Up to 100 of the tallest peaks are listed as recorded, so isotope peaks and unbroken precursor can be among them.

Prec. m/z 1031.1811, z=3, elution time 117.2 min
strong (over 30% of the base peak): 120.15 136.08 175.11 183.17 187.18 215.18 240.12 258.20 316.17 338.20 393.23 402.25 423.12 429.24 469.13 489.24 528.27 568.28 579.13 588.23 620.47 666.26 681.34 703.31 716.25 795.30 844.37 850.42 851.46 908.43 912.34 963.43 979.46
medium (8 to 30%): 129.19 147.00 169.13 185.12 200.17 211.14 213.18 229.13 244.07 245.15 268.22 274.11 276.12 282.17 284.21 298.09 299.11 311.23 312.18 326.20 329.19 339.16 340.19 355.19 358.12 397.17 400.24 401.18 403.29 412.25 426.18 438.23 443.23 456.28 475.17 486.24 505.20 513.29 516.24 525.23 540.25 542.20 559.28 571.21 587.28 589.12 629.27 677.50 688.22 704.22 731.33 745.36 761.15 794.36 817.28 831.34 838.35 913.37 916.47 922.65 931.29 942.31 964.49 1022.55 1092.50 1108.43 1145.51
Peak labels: 120.15 [F immonium] | 215.18 [b_2] | 423.12 [y_3] | 620.47 [b_11^2] | 666.26 [y_6] | 795.30 [y_7] | 979.46 [y_9] | 187.18 [a_2] | 579.13 [y_5] | 908.43 [y_8] | 147.00 [y_1] | 312.18 [b_3] | 505.20 [y_4-NH3] | 1092.50 [b_19^2] | 276.12 [y_2] | 284.21 [a_3]
Potential peptides:
#1 ITPDREQTLNALLDEFQQALESGVM[Oxidation]EK (90%)
Molecular formula: C132H215N35O48S
Precursor mass error: +1.1 ppm
Intensity explained: 18%
Cleavages seen: 11 of 26
Stretches of unproven order: I1-T2, D4-A11, L12-Q18, G23-V24

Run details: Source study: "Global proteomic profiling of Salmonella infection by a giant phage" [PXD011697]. Species: Salmonella phage SPN3US. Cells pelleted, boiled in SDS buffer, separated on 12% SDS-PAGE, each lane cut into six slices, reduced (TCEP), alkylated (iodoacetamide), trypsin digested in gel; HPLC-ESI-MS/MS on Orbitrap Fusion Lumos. Sample conditions: material: cells; medium: M9CA medium with glucose. enzyme=trypsin. MS instrument: Orbitrap Fusion Lumos. Low-resolution MS/MS; allow 0.5 m/z on fragment masses.